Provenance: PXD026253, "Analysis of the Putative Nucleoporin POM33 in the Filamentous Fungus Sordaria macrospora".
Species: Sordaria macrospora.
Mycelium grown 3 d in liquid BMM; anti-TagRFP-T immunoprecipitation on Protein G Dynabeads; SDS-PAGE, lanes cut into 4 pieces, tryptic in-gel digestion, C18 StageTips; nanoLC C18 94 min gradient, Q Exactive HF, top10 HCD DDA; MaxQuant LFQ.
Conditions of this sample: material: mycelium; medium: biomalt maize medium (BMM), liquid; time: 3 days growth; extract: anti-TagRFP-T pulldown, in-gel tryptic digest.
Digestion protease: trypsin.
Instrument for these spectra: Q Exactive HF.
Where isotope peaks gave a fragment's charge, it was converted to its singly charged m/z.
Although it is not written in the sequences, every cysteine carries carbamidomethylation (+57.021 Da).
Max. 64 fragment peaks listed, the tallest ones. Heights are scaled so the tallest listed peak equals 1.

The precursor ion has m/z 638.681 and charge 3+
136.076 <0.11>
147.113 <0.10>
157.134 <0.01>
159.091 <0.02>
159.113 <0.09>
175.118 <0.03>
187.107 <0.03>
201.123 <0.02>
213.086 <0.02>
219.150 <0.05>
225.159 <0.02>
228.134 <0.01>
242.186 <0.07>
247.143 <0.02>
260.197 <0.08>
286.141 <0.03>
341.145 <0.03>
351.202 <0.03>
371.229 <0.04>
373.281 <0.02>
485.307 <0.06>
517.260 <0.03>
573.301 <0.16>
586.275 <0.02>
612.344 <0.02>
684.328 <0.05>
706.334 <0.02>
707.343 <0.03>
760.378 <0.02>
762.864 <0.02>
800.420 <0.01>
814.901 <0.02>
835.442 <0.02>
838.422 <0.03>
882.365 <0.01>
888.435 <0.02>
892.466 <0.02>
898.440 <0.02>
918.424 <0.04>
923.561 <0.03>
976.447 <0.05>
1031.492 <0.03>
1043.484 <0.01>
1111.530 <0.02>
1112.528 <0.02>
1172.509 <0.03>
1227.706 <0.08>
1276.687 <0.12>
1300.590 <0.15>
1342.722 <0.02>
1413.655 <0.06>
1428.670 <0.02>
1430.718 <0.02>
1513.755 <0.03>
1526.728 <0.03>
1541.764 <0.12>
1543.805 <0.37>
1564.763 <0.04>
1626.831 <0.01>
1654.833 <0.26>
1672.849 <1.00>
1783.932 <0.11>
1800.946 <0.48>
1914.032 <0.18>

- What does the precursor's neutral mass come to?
  Evaluating 3 × (m/z − 1.00728) gives 1913.021 Da.

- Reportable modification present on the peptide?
  No, nothing to report.

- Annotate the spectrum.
  147.113: y1 +K
260.197: y2 +L
373.281: y3 +L
1227.706: y10
1342.722: y11 +D
1543.805: y13 +SN
1672.849: y14 +E
1800.946: y15 +K
242.186: b2 +LK
371.229: b3 +E
1541.764: b13
1654.833: b14 +L
1783.932: y15-NH3
892.466: y15-NH3++
225.159: b2-NH3
762.864: b13-NH3++
1513.755: a13
1914.032: parent

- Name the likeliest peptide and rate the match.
  1. LKESNDALREEQQLLK (confident, 99%)

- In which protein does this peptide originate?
  Transport protein USO1 (SMACR_09359, A0A8S8ZFR5), residues 1928 to 1943.